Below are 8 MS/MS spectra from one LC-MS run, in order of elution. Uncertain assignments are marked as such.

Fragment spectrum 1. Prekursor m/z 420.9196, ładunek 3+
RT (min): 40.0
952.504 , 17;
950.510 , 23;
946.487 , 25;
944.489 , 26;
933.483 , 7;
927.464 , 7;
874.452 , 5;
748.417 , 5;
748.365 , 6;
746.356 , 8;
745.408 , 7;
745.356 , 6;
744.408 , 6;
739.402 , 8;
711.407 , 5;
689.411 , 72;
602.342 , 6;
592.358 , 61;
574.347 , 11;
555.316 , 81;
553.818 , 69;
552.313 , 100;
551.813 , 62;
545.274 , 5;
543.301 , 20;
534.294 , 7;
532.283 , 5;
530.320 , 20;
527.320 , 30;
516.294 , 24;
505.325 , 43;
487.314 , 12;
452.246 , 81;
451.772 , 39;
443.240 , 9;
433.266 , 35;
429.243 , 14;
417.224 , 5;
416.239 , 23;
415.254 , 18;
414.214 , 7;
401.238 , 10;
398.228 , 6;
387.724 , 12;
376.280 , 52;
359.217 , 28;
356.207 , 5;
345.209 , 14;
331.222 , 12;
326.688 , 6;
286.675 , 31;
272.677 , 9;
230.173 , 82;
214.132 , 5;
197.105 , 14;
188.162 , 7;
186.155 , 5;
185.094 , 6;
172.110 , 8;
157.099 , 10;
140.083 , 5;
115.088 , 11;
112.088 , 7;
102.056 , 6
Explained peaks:
y1 376.280
y2 505.325
y3 592.358
y4 689.411
y4²⁺ 345.209
y6²⁺ 451.772
b1 359.217
b2 416.239
b3²⁺ 286.675
b6²⁺ 443.240
y2-H2O 487.314
y3-H2O 574.347
b2-H2O 398.228
b3-NH3 555.316
b4-NH3²⁺ 326.688
b5-NH3 739.402
a1 331.222
E immonium 102.056
R-NH3 immonium 112.088
intact tag 230.173
Leading candidate: (tmt)-EGRPSEK(tmt)
Confidence: high, 99%
From protein: Polyribonucleotide nucleotidyltransferase (pnp, B8FR00)

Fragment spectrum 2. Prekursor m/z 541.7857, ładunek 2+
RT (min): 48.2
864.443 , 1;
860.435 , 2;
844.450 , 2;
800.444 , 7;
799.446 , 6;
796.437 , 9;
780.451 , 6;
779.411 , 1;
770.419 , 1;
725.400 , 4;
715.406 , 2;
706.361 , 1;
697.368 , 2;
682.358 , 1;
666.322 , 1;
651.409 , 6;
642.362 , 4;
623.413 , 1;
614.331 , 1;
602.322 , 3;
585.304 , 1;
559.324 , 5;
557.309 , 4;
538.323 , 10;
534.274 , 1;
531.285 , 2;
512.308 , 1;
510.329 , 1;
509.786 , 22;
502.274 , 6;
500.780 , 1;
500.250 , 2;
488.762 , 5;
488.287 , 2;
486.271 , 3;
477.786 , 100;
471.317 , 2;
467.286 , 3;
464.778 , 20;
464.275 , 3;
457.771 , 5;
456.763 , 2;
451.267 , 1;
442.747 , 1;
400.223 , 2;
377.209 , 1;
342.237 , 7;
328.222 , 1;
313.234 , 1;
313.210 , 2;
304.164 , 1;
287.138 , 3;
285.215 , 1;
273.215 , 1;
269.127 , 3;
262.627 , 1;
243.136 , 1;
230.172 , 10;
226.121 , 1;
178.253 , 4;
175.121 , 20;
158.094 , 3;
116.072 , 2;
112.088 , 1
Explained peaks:
y1 175.121
y2 304.164
y4 488.287
y5 559.324
y6 706.361
b1 377.209
b4 666.322
b5 779.411
y1-NH3 158.094
y2-NH3 287.138
y3-NH3 400.223
y6-CH4SO 642.362
b3-CH4SO 531.285
b4-CH4SO 602.322
b5-CH4SO 715.406
b6-CH4SO 844.450
prec-CH4SO²⁺ 509.786
R-NH3 immonium 112.088
intact tag 230.172
Leading candidate: (tmt)-M(ox)M(ox)AALER
Confidence: fairly high, 90%
From protein: Transcriptional regulator, LysR family (Dhaf_0616, B8FV36)

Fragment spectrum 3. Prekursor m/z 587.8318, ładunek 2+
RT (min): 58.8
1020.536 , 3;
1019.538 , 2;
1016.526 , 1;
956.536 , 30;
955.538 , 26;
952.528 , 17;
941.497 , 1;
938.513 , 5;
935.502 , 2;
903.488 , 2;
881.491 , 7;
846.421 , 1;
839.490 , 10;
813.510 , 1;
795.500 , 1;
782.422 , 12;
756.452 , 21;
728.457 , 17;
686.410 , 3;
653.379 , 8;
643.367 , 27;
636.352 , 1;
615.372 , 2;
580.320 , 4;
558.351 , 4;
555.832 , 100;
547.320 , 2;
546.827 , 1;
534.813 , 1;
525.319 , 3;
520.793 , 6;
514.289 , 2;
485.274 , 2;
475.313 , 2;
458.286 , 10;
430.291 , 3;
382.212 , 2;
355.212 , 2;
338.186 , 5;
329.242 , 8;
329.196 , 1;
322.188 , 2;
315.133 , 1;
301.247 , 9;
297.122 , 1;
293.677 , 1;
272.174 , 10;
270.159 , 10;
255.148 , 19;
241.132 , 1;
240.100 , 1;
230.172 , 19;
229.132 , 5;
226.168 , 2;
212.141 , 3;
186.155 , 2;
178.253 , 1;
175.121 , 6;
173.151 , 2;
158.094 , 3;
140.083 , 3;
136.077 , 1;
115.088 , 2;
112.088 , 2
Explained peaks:
y1 175.121
y2 272.174
y7 846.421
b1 329.242
b2 458.286
b4 643.367
b5 756.452
b6 903.488
y1-NH3 158.094
y2-NH3 255.148
y3-CH4SO 355.212
y4-H2O 514.289
y5-CH4SO 525.319
y6-CH4SO 653.379
y7-CH4SO 782.422
b6-CH4SO 839.490
a1 301.247
a2 430.291
a3 558.351
a4 615.372
a5 728.457
prec-CH4SO²⁺ 555.832
EQG-H2O internal 297.122
EQG internal 315.133
R-NH3 immonium 112.088
intact tag 230.172
Leading candidate: (tmt)-VEQGLM(ox)PR
Confidence: high, 99%
From protein: 4Fe-4S ferredoxin iron-sulfur binding domain protein (Dhaf_3470, B8FQ27)

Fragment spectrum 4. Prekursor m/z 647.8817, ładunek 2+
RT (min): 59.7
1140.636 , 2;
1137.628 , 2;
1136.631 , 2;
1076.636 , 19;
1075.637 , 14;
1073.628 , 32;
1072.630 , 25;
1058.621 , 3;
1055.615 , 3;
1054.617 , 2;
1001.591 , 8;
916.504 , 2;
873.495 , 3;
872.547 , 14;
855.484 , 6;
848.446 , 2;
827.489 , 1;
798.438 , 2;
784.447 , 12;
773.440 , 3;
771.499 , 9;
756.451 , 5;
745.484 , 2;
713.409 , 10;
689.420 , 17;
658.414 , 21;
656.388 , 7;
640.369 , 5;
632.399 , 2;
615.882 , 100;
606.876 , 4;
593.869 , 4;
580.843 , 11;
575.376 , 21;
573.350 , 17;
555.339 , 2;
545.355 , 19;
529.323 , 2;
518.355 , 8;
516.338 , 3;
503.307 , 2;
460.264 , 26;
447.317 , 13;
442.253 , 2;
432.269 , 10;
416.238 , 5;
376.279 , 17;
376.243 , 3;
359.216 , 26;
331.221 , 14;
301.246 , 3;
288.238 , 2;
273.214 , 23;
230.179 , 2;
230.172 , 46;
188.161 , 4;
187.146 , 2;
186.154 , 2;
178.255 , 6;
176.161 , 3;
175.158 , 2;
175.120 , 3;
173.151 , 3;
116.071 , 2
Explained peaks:
y1 376.279
y2 447.317
y3 518.355
y4 575.376
b1 359.216
b2 460.264
b3 573.350
b6 848.446
y5-CH4SO 658.414
y6-CH4SO 771.499
y7-CH4SO 872.547
b2-H2O 442.253
b3-H2O 555.339
b4-CH4SO 656.388
b5-CH4SO 713.409
b6-CH4SO 784.447
b7-CH4SO 855.484
a1 331.221
a2 432.269
a3 545.355
prec-CH4SO²⁺ 615.882
intact tag 230.172
Leading candidate: (tmt)-ETLM(ox)GAAK(tmt)
Confidence: high, 99%
From protein: Pyrroline-5-carboxylate reductase (proC, B8FUB4)

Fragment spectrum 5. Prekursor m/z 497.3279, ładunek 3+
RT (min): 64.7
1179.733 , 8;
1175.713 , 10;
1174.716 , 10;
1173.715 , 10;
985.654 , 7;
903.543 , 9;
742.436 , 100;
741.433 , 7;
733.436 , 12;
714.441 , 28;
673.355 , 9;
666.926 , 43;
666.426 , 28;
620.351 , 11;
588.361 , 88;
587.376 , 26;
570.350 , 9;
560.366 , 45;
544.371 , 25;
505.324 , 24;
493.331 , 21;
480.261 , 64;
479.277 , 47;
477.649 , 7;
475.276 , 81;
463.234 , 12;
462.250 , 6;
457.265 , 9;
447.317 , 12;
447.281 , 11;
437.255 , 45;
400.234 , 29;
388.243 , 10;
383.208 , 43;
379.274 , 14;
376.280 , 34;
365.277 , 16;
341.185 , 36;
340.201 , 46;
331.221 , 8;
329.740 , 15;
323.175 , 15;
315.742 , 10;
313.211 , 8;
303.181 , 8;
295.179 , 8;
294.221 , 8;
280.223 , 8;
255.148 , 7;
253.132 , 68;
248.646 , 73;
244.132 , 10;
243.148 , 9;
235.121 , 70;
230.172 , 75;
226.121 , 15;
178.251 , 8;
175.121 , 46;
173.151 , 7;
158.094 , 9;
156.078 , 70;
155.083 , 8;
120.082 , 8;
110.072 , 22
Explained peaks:
y1 376.280
y2 505.324
y3 620.351
y4 733.436
y6 903.543
b1²⁺ 294.221
b2²⁺ 329.740
b3²⁺ 379.274
b5 985.654
b5²⁺ 493.331
intact tag 230.172
Leading candidate: (tmt)-K(tmt)AVLDEK(tmt)
Confidence: medium, 65%
Next best: (tmt)-K(tmt)LGIDEK(tmt) (very low, 25%)
Another sequence also explains some of the peaks.

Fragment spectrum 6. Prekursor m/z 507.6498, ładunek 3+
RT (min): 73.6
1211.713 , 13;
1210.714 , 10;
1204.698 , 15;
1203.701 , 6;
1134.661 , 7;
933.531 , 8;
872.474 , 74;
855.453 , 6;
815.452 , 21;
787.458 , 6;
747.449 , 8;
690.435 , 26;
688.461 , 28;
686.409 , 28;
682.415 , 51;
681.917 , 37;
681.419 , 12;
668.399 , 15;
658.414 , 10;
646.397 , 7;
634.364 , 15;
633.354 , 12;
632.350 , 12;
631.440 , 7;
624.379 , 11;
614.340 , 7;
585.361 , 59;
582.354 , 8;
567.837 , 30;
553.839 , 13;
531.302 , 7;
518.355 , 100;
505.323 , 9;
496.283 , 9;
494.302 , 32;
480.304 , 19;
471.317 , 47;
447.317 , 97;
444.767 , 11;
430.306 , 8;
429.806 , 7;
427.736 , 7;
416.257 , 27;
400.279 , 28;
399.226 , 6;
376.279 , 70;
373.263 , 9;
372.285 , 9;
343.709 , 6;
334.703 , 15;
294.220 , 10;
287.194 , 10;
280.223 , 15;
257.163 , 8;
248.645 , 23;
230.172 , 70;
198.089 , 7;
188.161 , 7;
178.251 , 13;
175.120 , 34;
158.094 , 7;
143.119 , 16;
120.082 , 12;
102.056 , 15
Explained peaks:
y1 175.120
y6 690.435
b1²⁺ 294.220
b3²⁺ 416.257
b4²⁺ 444.767
b5²⁺ 494.302
b6 1134.661
b6²⁺ 567.837
b7²⁺ 624.379
y1-NH3 158.094
y2-NH3 257.163
y7-H2O 787.458
E immonium 102.056
F immonium 120.082
intact tag 230.172
Leading candidate: (tmt)-K(tmt)EDGVFIVR
Confidence: high, 99%
From protein: Glutamate--tRNA ligase (gltX, Q250Q8)

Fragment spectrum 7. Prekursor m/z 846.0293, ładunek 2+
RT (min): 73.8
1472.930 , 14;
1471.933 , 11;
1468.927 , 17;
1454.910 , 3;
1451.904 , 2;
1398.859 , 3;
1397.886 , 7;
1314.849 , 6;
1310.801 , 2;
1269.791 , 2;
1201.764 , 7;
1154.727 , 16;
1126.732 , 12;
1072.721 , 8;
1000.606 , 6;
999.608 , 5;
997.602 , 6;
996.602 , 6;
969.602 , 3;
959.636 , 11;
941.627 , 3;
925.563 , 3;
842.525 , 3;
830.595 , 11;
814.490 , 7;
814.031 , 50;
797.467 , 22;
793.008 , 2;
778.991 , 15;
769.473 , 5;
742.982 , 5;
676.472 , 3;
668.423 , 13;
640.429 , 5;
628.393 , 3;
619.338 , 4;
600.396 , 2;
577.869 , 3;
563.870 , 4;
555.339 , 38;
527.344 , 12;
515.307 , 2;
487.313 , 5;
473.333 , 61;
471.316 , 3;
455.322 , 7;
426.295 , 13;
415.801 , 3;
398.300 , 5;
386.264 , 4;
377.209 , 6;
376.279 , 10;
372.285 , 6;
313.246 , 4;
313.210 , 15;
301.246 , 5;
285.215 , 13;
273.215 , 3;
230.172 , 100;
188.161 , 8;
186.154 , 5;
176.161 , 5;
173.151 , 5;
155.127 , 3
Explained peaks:
y1 376.279
y2 473.333
y3 830.595
y4 959.636
y5 1072.721
y6 1201.764
y7 1314.849
b1 377.209
b3 619.338
y2-H2O 455.322
y4-H2O 941.627
y4-H2O²⁺ 471.316
b2-CH4SO 426.295
b3-CH4SO 555.339
b4-CH4SO 668.423
b5-CH4SO 797.467
b6-CH4SO 1154.727
prec-CH4SO²⁺ 814.031
intact tag 230.172
Leading candidate: (tmt)-M(ox)LEIEK(tmt)PK(tmt)
Confidence: fairly high, 95%
From protein: DNA-directed RNA polymerase subunit alpha (rpoA, B8G1Z4)

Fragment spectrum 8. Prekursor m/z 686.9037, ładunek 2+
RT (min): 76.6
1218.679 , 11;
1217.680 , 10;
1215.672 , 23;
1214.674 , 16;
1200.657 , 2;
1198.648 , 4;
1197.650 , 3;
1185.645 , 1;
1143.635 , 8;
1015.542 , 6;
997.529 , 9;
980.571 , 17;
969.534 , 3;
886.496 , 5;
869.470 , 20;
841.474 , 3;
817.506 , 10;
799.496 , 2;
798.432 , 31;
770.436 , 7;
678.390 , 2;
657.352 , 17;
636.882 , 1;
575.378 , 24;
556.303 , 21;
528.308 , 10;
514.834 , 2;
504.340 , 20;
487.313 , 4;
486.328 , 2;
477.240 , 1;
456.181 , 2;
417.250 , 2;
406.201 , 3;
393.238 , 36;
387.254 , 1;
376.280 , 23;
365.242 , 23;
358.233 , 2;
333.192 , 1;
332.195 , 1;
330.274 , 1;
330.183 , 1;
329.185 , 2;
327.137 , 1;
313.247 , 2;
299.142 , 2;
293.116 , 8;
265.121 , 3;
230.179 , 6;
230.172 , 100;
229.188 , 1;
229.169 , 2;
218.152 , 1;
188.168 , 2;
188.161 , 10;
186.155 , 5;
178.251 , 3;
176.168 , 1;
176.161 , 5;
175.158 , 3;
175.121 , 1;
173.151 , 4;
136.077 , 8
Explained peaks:
y1 376.280
y2 504.340
y3 575.378
y5 817.506
y6 980.571
b1 393.238
b2 556.303
b4 798.432
b5 869.470
b6 997.529
y2-H2O 486.328
y2-NH3 487.313
y5-H2O 799.496
a1 365.242
a2 528.308
a3 657.352
a4 770.436
a5 841.474
a6 969.534
prec-NH3²⁺ 678.390
YE-CO internal 265.121
YE internal 293.116
YEL internal 406.201
YELA internal 477.240
Y immonium 136.077
intact tag 230.172
Leading candidate: (tmt)-YYELAQK(tmt)
Confidence: fairly high, 95%
From protein: O-acetylhomoserine/O-acetylserine sulfhydrylase (Dhaf_1146, B8G0Z0)

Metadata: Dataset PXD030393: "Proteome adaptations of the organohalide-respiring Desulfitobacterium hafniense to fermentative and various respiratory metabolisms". The analysed material came from Desulfitobacterium hafniense DCB-2. Sample details: strain: DCB-2; material: cells; extract: OFF-Gel peptide fraction; fraction: 07. The proteins underwent trypsin digestion. The peptide ions were fragmented by HCD; the mass spectrometer was Orbitrap Fusion Lumos.